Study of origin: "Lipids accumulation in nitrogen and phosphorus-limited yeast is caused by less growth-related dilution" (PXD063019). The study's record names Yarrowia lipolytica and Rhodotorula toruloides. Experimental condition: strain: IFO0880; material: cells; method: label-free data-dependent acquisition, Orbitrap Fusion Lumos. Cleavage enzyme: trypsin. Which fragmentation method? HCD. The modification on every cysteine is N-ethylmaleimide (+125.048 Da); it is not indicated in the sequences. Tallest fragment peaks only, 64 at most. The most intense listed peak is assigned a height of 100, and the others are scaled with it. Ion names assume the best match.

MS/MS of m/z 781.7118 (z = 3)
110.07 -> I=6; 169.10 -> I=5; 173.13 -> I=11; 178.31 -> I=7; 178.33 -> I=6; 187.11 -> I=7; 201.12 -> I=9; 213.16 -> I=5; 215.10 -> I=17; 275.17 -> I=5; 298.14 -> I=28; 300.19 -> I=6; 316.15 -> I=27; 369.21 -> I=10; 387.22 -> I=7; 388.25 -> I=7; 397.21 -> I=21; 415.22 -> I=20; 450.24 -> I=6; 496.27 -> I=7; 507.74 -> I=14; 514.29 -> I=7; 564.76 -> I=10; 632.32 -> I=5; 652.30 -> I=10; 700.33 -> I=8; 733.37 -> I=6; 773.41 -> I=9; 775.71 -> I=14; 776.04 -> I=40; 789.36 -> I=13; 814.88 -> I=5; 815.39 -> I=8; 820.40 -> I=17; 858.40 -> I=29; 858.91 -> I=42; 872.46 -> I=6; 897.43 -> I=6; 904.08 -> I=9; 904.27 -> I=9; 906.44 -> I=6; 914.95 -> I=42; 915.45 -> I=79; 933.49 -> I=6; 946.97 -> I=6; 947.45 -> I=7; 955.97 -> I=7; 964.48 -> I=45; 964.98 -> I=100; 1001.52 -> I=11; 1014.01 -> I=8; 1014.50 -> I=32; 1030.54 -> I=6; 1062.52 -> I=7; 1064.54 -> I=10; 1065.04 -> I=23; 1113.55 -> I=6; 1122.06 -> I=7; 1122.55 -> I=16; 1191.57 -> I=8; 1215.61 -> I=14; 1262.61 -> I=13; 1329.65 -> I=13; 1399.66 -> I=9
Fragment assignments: 450.24 (y3 +FQR), 652.30 (y5 +SD), 789.36 (y6 +H), 507.74 (y8^2 +PQ), 564.76 (y9^2 +N), 773.41 (b6), 1001.52 (b8 +VE), 1215.61 (b10 +VD), 1329.65 (b11 +N), 947.45 (b16^2), 775.71 (parent-18^3), 776.04 (parent-17^3), 110.07 (immonium H)
Suggested sequence: RYPWGIVEVDNPQHSDFQR [90%]
Molecular formula: C105H151N31O31
Share of listed intensity explained: 17%
Backbone bonds with an ion: 7 of 18
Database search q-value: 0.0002
Neutral mass: 2342.114 Da
Order not shown by the fragments: R1-I6, V7-E8, V9-D10, P12-Q13, S15-D16, F17-R19
Apparently also in the isolation window: VDTVVISTQHAEEISTEDLQK, charge 3, m/z 781.39; its peaks: 215.10 (b2), 275.17 (y2), 316.15 (b3), 388.25 (y3), 415.22 (b4), 514.29 (b5), 632.32 (y5), 733.37 (y6), 820.40 (y7), 933.49 (y8), 1191.57 (y10), 1262.61 (y11), 1399.66 (y12)